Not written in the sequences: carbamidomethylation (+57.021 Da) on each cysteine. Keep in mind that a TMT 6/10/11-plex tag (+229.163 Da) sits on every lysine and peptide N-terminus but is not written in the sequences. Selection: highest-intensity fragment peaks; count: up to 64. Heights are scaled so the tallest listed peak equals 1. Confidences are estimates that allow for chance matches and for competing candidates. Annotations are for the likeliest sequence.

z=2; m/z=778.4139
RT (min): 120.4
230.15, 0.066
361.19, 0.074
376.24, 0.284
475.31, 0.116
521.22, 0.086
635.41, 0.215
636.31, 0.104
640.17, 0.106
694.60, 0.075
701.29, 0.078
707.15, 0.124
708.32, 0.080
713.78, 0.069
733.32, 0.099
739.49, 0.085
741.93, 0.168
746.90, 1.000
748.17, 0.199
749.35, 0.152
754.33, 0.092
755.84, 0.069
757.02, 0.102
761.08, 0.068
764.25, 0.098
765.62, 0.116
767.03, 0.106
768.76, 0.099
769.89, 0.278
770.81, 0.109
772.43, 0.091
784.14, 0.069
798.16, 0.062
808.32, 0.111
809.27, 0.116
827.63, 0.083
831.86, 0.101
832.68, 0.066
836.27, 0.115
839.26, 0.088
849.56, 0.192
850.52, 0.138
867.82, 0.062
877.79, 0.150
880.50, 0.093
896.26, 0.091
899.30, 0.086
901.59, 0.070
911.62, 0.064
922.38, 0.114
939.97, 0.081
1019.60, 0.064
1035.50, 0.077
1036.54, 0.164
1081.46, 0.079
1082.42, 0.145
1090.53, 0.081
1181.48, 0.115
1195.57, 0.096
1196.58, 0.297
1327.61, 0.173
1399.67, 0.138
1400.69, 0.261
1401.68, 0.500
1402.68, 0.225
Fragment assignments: [(376.24, "y1"), (475.31, "y2"), (635.41, "y3"), (849.56, "y5"), (1035.50, "y6"), (1195.57, "y7"), (361.19, "b1"), (521.22, "b2"), (707.15, "b3"), (808.32, "b4"), (1081.46, "b6"), (636.31, "y3 isotope")]
Proposed sequence: MCWTLCVK
Posterior probability: 99%
Formula: C63[13C]8H116N14[15N]2O16S3
Theoretical neutral mass: 1554.8126 Da
Precursor mass error: +0.4 ppm
Intensity explained: 18%
Bonds covered: 7 of 7
Source protein: Switch-associated protein 70 (SWAP70, Q9UH65)
Species: Homo sapiens
Precursor neutral mass: 1554.813 Da
Stretches of unproven order: none

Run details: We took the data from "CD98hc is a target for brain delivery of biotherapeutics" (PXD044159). In terms of species, the sample is from Homo sapiens. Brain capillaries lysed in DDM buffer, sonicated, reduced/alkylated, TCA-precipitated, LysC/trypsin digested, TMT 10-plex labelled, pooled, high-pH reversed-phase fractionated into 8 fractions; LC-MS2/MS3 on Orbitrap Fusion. Digestion protease: trypsin. Instrument and fragmentation method: Orbitrap Fusion, CID. Expect fragment mass errors of up to 0.5 m/z.